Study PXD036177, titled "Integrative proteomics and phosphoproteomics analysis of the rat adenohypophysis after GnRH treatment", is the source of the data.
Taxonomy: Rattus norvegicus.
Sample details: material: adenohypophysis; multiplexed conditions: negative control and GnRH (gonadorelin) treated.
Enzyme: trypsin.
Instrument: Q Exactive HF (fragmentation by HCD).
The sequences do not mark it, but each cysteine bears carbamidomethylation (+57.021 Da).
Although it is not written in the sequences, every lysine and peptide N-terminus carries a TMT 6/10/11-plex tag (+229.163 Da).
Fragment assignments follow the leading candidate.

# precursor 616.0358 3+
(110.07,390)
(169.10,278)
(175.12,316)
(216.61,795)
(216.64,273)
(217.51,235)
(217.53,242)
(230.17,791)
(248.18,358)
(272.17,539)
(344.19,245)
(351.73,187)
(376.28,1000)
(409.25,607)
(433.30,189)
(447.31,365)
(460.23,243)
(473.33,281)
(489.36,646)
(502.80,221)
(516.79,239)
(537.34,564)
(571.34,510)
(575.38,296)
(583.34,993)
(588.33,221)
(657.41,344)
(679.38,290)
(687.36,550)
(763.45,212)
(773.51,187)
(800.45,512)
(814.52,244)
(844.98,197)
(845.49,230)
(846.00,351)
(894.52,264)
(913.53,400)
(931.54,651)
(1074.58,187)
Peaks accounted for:
376.28	y1 +K
489.36	y2 +I
814.52	y5 +PLD
351.73	b2^2 +KD
409.25	b3^2 +D
516.79	b5^2 +QS
679.38	b8^2 +PLD
800.45	b3-NH3
230.17	intact tag
Sequence: KDDQSPLDIK
Posterior probability: 0.98
Modified residues: only the fixed ones
Precursor mass error: +2.1 ppm
Protein match: Microtubule-associated protein 2 (Map2, P15146)
Species: Rattus norvegicus
Measured neutral mass: 1845.086 Da